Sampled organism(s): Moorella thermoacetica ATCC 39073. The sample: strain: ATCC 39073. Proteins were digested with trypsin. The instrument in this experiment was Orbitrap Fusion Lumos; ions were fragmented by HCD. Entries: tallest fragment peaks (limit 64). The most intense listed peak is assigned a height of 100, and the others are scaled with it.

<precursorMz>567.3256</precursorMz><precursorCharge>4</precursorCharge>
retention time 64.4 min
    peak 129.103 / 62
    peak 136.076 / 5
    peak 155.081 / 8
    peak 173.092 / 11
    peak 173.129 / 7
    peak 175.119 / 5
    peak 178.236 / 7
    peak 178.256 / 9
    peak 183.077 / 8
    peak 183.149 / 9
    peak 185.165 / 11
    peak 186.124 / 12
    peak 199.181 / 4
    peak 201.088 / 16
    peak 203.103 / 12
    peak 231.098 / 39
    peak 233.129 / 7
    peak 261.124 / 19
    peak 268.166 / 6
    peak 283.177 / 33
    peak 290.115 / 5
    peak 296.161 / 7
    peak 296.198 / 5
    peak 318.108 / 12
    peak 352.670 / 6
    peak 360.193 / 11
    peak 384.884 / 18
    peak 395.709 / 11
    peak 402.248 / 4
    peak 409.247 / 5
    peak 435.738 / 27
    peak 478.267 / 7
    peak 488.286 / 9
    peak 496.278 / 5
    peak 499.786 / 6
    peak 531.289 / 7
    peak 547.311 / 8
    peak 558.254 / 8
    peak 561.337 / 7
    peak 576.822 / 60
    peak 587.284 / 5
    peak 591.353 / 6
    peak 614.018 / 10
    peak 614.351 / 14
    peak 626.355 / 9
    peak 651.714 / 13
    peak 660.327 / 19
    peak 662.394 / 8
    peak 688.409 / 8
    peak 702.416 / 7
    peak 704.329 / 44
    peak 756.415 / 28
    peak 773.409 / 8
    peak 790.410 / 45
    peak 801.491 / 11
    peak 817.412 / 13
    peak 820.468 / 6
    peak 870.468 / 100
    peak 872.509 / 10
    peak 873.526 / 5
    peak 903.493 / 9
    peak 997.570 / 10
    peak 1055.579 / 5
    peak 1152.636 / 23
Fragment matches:
- 870.468: y7
- 576.822: y10^2
- 283.177: int(PGK)
- 756.415: y13^2
- 435.738: y7^2
- 1152.636: y10
- 261.124: int(PY)
- 660.327: y5
- 384.884: y10^3
- 201.088: b2
- 614.351: y16^3 M+1
- 651.714: y17^3
- 186.124: int(GK)
- 173.092: a2
- 360.193: int(PYV)
- 614.018: y16^3
- 997.570: b9-18
- 488.286: int(KPYV)
- 626.355: y11^2
- 183.077: b2-18
- 155.081: int(PG)
- 547.311: y14^3
- 773.409: y6
- 296.161: b3-18
- 233.129: int(PY-28)
- 531.289: y4
- 499.786: y8^2
- 820.468: y14^2
- 409.247: b4-18
- 1055.579: y9
- 175.119: y1
- 496.278: b5-18
- 136.076: imm Y
- 402.248: y3
Plausible peptides:
1. EAILSIKPYVPGKPIEEVQR, probability 99%
Mods: none
Chemical formula: C104H172N26O30
Calculated mass: 2265.2733 Da
Error: +0.0 ppm
Intensity explained: 57%
Bonds covered: 15 of 19
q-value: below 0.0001
Observed mass: 2265.273 Da
Residues whose order the peaks leave open: E1-A2, S5-I6, P8-Y9, V18-Q19